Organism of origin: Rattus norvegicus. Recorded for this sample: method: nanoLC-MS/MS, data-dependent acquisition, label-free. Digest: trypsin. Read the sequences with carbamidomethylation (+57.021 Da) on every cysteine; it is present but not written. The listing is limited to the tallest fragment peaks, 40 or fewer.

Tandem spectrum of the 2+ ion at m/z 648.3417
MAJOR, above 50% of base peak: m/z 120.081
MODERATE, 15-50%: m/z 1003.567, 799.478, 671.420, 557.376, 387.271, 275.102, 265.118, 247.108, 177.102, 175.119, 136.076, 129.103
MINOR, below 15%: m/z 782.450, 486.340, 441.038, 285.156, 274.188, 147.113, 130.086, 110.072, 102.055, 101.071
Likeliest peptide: EYGFQNAVLVR
Estimated confidence: almost certain
Modified residues: none
Precursor error: +1.4 ppm
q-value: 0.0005
Species: Rattus norvegicus
Termini: one end was not made by the enzyme
Stretches of unproven order: E1-Y2, G3-F4
Peak labels:
ion	m/z
Imm-Q	101.071
a_1	102.055
Imm-F	120.081
Imm-Y	136.076
y_1	175.119
a_2	265.118
y_2	274.188
b_2-H2O	275.102
int NAV	285.156
y_3	387.271
y_4	486.340
y_5	557.376
y_6	671.420
y_7-NH3	782.450
y_7	799.478
y_9	1003.567